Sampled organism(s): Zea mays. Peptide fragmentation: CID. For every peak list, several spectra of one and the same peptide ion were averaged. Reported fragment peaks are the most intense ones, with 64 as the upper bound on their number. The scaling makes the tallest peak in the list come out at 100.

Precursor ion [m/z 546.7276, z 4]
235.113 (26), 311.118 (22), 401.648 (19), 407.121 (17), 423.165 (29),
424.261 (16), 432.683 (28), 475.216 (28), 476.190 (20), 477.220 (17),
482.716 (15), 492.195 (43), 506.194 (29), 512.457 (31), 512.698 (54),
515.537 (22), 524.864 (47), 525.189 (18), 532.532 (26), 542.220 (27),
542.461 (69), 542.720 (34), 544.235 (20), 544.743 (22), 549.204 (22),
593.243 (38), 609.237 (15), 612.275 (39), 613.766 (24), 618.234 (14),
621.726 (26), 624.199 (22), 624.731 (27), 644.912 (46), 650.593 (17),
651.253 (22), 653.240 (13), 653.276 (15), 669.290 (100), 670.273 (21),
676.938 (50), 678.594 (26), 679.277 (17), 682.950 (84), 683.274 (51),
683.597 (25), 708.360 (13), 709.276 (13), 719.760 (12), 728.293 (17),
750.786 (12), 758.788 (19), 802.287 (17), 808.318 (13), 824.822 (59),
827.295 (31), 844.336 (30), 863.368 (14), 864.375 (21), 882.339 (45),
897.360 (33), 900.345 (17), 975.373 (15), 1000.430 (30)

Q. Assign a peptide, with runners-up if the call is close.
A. HPWDGHDDHSHGHGHGNER
Confidence in the match: secure
Next best: none

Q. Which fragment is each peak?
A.
y6	669.290
y18³⁺	682.950
precursor-NH3⁴⁺	542.461
y15²⁺	824.822
y18³⁺ isotope	683.274
b14³⁺	524.864
y16²⁺	882.339
y9-NH3²⁺	492.195
y5	612.275
b5	593.243
precursor-NH3⁴⁺ isotope	542.720
b7-H2O	827.295
y18⁴⁺	512.457
y9	1000.430
b7²⁺	423.165
y4	475.216
precursor-H2O⁴⁺	542.220
b2	235.113
y10²⁺ isotope	544.743
b9²⁺	549.204
y12²⁺	670.273
y10²⁺	544.235
b14³⁺ isotope	525.189
y17³⁺	650.593
y17²⁺	975.373
y8	863.368